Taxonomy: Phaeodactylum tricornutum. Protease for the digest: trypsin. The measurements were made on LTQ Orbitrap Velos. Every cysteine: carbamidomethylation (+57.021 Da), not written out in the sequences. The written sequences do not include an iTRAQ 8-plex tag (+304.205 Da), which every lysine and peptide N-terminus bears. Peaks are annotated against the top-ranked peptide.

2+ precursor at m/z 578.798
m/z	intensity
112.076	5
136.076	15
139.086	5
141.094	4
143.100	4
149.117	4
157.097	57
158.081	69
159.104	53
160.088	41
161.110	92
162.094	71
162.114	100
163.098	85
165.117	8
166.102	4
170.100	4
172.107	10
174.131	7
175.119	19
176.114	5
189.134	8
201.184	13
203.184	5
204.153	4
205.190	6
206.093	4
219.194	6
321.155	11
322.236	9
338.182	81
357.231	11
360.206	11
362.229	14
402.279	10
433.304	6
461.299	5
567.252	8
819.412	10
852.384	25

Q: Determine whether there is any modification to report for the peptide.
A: No, nothing to report.

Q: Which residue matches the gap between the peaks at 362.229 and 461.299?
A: The spacing of 99.070 matches valine (V), whose residue mass is 99.068.

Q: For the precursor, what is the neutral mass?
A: In daltons, 1155.581, from (m/z − 1.00728) × 2.

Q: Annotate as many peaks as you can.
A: [(136.076, "imm. Y"), (175.119, "y1"), (321.155, "y2-NH3"), (338.182, "y2"), (362.229, "b1"), (433.304, "a2"), (461.299, "b2"), (567.252, "y5"), (819.412, "b6")]

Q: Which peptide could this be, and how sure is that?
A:
1) GVEGGDYR | 0.99

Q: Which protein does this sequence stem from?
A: Uncharacterized protein (PTTT1_LOCUS19524, A0A8J9TKH5), residues 202 to 209.

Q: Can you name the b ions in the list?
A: b1, b2 and b6.